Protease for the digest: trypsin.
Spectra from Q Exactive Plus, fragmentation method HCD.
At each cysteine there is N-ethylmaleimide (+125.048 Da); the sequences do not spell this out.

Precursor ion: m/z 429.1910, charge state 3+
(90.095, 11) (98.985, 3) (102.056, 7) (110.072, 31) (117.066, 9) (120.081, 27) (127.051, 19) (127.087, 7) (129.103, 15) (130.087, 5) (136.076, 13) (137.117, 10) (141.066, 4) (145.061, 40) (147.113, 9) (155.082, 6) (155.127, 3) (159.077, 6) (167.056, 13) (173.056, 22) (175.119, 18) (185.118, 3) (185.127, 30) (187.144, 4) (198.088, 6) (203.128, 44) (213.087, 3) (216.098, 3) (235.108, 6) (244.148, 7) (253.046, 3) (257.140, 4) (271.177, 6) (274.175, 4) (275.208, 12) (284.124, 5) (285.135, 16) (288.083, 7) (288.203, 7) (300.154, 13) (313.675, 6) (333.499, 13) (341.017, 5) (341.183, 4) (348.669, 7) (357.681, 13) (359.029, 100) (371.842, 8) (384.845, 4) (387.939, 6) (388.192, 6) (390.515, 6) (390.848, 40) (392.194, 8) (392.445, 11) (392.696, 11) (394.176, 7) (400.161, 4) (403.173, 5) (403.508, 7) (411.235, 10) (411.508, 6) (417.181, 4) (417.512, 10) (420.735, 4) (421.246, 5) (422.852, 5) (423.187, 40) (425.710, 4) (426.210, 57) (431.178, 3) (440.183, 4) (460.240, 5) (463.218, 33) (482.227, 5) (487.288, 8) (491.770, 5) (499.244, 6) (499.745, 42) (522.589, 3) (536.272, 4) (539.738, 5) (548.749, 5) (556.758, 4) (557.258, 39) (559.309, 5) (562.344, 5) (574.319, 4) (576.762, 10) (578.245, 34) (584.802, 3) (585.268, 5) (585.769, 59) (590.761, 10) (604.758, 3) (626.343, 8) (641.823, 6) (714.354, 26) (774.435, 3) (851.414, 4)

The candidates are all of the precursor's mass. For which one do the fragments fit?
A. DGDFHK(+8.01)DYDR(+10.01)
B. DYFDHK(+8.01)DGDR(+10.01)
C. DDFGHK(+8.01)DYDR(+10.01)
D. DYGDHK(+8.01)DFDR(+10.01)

Result: A, DGDFHK(+8.01)DYDR(+10.01). Matched ions (b and y): 13 for A, 3 for B, 9 for C and 3 for D.

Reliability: confident, 99%
What each peak is:
ion	m/z
y1 +R(+10.01)	185.127
y2 +D	300.154
y3 +Y	463.218
y4 +D	578.245
y5 +K(+8.01)	714.354
y5^2+	357.681
y6 +H	851.414
y6^2+	426.210
y7^2+ +F	499.745
y7^3+	333.499
y8^2+ +D	557.258
y8^3+	371.842
y9^2+ +G	585.769
y9^3+	390.848
b2 +DG	173.056
b3 +D	288.083
y8-17^2+	548.749
y9-18^2+	576.762
b7-18^2+	403.173
a2	145.061
p-18^3+	423.187
internal FH-28	257.140
internal HK(+8.01)	274.175
internal FH	285.135
internal DFH	400.161
internal FHK(+8.01)	421.246
internal DFHK(+8.01)	536.272
immonium H	110.072
immonium F	120.081
immonium Y	136.076